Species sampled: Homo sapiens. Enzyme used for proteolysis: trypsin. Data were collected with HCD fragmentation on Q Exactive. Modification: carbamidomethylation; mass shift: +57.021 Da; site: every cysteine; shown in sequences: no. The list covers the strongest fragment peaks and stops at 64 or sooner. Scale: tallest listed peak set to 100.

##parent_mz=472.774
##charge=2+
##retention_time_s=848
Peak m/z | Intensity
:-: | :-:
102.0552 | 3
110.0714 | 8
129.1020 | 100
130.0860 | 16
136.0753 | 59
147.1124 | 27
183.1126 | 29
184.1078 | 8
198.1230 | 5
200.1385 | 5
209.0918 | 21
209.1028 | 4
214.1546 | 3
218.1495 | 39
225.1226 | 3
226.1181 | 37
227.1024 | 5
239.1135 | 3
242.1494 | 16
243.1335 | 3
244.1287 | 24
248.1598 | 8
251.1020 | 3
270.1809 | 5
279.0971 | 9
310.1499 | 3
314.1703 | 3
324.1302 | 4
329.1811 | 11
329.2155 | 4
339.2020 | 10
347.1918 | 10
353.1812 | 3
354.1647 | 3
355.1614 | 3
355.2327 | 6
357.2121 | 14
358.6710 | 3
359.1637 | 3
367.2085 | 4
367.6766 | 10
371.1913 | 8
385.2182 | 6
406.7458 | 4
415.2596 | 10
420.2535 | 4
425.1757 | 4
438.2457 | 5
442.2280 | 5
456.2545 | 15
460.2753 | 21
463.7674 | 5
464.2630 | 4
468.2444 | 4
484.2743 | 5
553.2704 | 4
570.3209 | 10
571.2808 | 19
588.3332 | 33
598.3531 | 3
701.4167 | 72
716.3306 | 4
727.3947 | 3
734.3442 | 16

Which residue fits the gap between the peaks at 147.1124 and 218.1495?
The difference is 71.0371, which corresponds to alanine (A), residue mass 71.0371.

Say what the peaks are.
y1 +K: 147.1124
y2 +A: 218.1495
y3 +E: 347.1918
y4 +L: 460.2753
y5 +Q: 588.3332
y6 +I: 701.4167
y7++ +K: 415.2596
b2 +N(+0.98)K: 244.1287
b3 +I: 357.2121
b5 +QL: 598.3531
b6 +E: 727.3947
y1-H2O: 129.1020
y1-NH3: 130.0860
y2-H2O: 200.1385
y3-H2O: 329.1811
y5-H2O: 570.3209
y7-NH3++: 406.7458
b2-H2O: 226.1181
b2-NH3: 227.1024
b3-H2O: 339.2020
b4-NH3: 468.2444
a3: 329.2155
precursor-H2O++: 463.7674
precursor-NH3++: 464.2630
internal IQ-CO: 214.1546
internal LE-H2O: 225.1226
internal IQ: 242.1494
internal LE: 243.1335
internal LEA: 314.1703
internal QLE-H2O: 353.1812
internal IQL: 355.2327
internal QLE: 371.1913
internal QLEA: 442.2280
internal IQLE: 484.2743
imm E: 102.0552

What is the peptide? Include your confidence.
* N(+0.98)KIQLEAK | very strong

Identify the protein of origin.
Myosin-6 (MYH6, P13533), residues 913 to 920 (other genes whose proteins hold it: 2).

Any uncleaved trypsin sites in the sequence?
Missed after K2; count 1.

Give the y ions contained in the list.
y1, y2, y3, y4, y5, y6 and y7.